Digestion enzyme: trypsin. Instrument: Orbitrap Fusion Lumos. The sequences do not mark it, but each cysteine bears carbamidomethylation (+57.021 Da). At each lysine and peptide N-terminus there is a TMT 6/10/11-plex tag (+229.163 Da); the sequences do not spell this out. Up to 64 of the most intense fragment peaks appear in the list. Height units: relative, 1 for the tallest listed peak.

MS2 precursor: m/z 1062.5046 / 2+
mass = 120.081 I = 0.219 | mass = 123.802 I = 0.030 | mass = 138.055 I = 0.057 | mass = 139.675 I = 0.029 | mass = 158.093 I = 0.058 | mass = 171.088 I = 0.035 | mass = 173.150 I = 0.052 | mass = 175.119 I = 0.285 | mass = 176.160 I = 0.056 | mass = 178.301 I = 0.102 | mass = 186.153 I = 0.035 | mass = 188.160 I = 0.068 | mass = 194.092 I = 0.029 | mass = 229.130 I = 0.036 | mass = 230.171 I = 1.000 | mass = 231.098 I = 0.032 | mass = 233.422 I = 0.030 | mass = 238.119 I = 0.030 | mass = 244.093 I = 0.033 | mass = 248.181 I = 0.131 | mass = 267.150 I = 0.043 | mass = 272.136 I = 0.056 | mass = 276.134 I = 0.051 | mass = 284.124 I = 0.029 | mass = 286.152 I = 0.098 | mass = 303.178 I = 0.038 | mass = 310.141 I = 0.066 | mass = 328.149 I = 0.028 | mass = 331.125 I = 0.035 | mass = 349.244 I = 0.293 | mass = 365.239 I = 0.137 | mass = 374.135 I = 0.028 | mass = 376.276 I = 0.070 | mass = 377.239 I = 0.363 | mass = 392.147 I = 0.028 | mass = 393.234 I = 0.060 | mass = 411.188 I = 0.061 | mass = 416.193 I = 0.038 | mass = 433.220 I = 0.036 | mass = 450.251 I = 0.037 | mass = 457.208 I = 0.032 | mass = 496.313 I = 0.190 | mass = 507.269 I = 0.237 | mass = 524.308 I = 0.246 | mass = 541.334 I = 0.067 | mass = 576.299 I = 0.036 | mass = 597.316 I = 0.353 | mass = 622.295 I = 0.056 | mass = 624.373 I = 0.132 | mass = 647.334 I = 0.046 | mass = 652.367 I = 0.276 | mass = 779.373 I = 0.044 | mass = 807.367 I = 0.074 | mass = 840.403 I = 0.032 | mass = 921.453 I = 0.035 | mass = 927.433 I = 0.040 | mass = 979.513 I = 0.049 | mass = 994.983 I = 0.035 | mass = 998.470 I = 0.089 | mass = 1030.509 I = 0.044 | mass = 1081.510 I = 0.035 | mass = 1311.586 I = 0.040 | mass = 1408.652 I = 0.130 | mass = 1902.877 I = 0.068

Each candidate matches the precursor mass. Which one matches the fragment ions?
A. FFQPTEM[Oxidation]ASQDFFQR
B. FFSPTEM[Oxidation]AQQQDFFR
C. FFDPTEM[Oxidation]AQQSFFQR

A. Totals of matched b and y ions: 11 for A, 4 for B and 6 for C.

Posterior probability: 0.90
Interpreted peaks:
mz,ion
120.081,immonium F
158.093,y1-17
175.119,y1
230.171,intact tag
231.098,internal TE
244.093,internal QD
276.134,internal FQ
286.152,y2-17
303.178,y2
310.141,internal PTE-18
328.149,internal PTE
331.125,internal SQD
349.244,a1
377.239,b1
433.220,y3-17
450.251,y3
496.313,a2
524.308,b2
597.316,y4
624.373,a3
652.367,b3
840.403,y6
927.433,y7
979.513,b6
998.470,y8
1030.509,p-64^2
1081.510,y9-64
1408.652,y12-64